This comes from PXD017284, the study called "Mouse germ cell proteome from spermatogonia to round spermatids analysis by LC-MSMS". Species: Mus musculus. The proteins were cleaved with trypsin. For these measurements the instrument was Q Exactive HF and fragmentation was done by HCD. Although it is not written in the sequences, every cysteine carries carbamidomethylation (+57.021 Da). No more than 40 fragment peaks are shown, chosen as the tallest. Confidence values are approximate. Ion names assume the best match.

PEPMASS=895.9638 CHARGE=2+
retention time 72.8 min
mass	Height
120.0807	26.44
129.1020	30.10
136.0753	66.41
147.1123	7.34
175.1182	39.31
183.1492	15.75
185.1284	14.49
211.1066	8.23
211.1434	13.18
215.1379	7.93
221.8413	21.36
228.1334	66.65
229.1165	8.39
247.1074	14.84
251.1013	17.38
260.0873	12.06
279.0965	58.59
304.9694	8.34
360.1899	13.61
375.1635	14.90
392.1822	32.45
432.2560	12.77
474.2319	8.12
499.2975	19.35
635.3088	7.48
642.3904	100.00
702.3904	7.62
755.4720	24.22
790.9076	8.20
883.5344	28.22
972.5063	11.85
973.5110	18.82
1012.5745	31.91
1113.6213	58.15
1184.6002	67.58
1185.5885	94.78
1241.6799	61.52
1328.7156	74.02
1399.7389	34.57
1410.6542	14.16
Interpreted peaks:
m/z 175.1182: y1 +R
m/z 432.2560: y4 +SGL
m/z 642.3904: y6 +PL
m/z 755.4720: y7 +L
m/z 883.5344: y8 +Q
m/z 1012.5745: y9 +E
m/z 1113.6213: y10 +T
m/z 1241.6799: y12 +GA
m/z 1328.7156: y13 +S
m/z 1399.7389: y14 +A
m/z 279.0965: b2 +YD
m/z 392.1822: b3 +L
m/z 251.1013: a2
m/z 183.1492: int(LP-CO)
m/z 185.1284: int(LA)
m/z 211.1434: int(LP)
m/z 229.1165: int(DL)
m/z 136.0753: immonium Y
Potential peptides:
1) YDLASGATEQLPLSGLR (confidence 99%)
Elemental formula: C78H127N21O27 | Error: -4.5 ppm | Bond coverage: 11 of 16 | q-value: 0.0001 | Protein's organism: Mus musculus | Neutral mass: 1789.913 Da